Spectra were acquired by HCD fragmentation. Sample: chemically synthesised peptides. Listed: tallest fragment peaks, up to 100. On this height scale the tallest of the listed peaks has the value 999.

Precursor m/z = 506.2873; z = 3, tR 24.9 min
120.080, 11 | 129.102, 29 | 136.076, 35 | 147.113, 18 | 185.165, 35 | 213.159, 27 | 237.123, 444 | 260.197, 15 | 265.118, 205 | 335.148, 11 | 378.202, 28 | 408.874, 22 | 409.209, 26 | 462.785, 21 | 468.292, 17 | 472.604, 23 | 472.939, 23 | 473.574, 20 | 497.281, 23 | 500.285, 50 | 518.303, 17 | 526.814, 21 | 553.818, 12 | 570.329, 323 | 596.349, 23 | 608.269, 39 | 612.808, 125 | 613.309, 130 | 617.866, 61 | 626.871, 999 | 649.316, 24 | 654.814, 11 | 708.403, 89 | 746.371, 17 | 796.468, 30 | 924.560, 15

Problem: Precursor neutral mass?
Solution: 1515.840 Da, from (m/z − 1.00728) × 3.

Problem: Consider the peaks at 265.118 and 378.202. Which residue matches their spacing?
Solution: The peaks are 113.084 apart, matching leucine or isoleucine (L/I) with residue mass 113.084.

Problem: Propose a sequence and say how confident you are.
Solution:
1. TYLSQKSLQAHIK (near certain, 99%)

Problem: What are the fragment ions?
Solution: 147.113 y1, 260.197 y2, 468.292 y4, 596.349 y5, 796.468 y7, 924.560 y8, 462.785 y8++, 526.814 y9++, 570.329 y10++, 626.871 y11++, 708.403 y12++, 472.604 y12+++, 265.118 b2, 378.202 b3, 129.102 y1-H2O, 518.303 y9-NH3++, 617.866 y11-H2O++, 237.123 a2, 500.285 prec-H2O+++, 136.076 Y immonium, 472.939 y12+++ iso1